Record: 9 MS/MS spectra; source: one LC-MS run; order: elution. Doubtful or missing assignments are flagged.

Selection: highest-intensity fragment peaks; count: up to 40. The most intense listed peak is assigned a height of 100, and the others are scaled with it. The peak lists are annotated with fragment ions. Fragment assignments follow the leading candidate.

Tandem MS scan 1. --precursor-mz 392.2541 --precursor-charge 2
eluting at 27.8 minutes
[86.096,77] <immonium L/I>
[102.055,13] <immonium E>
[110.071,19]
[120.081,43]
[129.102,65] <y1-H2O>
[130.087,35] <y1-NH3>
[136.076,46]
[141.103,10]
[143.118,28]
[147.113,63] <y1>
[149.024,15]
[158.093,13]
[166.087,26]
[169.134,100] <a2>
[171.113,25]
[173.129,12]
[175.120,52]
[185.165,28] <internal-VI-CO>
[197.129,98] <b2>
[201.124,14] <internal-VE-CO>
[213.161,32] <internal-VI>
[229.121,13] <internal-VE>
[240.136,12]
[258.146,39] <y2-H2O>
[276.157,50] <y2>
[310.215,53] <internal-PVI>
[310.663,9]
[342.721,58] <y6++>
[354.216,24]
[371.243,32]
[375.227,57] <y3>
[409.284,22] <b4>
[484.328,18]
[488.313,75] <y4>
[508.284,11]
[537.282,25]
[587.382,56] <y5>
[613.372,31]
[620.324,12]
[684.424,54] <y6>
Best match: VPVIVEK [0.95]
Share of listed intensity explained: 68% | Bonds covered: 6 of 6 | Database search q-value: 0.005 | Measured neutral mass: 782.494 Da | Residues whose order the peaks leave open: none

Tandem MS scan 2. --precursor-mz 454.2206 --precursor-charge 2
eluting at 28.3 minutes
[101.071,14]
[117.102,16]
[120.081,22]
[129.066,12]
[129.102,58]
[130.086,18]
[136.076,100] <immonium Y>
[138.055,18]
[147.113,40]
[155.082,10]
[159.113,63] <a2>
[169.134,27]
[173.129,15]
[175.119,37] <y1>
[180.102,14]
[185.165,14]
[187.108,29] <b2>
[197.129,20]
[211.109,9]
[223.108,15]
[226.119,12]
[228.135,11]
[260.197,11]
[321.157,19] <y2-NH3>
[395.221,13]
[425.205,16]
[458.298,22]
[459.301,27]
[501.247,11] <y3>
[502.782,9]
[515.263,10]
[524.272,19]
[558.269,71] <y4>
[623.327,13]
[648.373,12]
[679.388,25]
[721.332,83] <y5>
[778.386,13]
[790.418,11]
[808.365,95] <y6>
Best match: VSYGYYR [0.90]
Share of listed intensity explained: 48% | Bonds covered: 5 of 6 | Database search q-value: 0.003 | Measured neutral mass: 906.427 Da | Residues whose order the peaks leave open: none

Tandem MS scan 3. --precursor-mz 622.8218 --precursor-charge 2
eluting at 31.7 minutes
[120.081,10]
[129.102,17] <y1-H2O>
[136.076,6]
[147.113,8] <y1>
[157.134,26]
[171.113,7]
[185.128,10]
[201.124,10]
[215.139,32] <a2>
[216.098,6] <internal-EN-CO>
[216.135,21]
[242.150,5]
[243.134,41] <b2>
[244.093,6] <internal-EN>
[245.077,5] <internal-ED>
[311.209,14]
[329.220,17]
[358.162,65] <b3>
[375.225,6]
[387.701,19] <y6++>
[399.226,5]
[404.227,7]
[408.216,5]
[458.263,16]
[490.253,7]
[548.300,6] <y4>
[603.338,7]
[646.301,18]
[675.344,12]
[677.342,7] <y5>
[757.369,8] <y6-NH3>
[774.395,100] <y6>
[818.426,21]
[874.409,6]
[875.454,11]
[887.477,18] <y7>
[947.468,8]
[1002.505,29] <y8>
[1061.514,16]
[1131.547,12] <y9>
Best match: LEDLPENMRK [0.99]
Share of listed intensity explained: 59% | Bonds covered: 7 of 9 | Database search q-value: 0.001 | Measured neutral mass: 1243.629 Da | Residues whose order the peaks leave open: N7-R9

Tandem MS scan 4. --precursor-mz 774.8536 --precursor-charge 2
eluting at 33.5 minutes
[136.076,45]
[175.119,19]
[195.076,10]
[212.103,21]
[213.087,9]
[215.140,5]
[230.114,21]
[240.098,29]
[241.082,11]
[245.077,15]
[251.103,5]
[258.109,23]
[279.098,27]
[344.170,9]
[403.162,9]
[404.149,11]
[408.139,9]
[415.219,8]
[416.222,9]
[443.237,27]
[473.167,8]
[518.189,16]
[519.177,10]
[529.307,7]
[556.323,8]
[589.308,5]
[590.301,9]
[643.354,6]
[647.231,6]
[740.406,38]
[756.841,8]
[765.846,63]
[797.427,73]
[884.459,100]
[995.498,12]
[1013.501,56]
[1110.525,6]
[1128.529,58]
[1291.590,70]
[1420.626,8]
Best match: unassigned
Measured neutral mass: 1547.693 Da

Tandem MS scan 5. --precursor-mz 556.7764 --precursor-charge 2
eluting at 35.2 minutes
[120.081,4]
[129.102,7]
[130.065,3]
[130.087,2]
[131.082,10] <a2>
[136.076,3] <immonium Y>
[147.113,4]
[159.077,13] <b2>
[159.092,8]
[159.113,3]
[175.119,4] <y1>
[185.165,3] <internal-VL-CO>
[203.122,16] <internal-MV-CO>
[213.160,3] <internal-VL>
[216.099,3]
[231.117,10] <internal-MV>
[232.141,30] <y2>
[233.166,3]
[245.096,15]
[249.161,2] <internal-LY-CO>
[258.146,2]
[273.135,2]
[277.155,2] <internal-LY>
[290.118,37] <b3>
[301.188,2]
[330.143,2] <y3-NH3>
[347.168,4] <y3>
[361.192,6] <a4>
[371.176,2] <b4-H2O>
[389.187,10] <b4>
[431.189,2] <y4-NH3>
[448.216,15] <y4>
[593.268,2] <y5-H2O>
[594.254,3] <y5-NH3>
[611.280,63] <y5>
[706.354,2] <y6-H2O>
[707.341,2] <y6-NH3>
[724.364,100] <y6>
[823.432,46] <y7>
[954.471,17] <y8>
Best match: SAMVLYTDGR [0.99]
Share of listed intensity explained: 88% | Bonds covered: 8 of 9 | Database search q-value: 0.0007 | Measured neutral mass: 1111.538 Da | Residues whose order the peaks leave open: S1-A2

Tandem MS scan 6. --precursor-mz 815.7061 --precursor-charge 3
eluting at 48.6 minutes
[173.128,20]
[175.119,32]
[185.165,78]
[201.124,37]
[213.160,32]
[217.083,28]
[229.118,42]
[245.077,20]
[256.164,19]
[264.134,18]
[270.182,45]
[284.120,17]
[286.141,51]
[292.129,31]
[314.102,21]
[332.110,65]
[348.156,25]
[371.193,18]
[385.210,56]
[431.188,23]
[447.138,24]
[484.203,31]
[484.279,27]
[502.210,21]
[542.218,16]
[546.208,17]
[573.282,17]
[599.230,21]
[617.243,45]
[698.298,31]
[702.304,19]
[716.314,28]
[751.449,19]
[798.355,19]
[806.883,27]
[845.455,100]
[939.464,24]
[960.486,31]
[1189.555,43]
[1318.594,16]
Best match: no confident match
Measured neutral mass: 2444.096 Da

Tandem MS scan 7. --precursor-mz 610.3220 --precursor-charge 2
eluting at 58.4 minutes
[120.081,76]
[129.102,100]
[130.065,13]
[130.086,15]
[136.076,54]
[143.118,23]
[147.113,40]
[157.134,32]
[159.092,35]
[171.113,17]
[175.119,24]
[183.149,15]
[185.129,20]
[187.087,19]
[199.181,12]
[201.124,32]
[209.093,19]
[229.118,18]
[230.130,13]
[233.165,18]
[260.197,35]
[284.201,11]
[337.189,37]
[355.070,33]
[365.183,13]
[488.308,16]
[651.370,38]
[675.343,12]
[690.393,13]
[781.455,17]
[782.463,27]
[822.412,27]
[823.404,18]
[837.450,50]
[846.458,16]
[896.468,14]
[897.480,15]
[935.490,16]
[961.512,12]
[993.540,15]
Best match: no reliable match
Measured neutral mass: 1218.629 Da

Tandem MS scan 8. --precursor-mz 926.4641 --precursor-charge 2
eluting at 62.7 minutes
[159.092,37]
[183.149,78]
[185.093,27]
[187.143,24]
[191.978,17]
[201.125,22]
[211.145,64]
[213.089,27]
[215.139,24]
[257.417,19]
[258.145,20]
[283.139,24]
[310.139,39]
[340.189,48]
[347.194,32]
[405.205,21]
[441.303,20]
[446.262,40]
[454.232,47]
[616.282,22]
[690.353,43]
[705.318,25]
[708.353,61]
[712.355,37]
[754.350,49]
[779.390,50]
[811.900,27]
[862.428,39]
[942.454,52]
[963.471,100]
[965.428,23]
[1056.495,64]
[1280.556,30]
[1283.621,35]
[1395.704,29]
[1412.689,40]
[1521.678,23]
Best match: none found
Measured neutral mass: 1850.914 Da

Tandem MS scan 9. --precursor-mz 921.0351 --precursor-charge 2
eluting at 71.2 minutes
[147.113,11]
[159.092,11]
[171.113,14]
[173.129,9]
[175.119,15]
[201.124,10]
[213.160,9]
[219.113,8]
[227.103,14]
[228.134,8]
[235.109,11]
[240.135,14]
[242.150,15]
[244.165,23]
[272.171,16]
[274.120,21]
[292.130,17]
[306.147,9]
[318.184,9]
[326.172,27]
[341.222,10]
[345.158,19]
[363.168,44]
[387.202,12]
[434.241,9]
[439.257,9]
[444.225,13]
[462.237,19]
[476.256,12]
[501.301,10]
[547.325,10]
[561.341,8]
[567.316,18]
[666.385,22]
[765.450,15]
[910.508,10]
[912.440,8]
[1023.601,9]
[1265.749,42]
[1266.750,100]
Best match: not identified
Measured neutral mass: 1840.056 Da

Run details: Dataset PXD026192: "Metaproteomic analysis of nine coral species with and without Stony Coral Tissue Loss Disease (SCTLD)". Metaproteomic survey of the coral holobiont in nine reef-building coral species sampled as apparently healthy colonies or colonies with Stony Coral Tissue Loss Disease (SCTLD), to find molecular traits of disease progression shared across species. The runs here cover six species. Sample conditions: organism: Colpophyllia natans; material: coral nubbin (tissue with skeleton). Proteolysis was carried out with trypsin. Measurements were performed with Orbitrap Fusion Lumos as the instrument.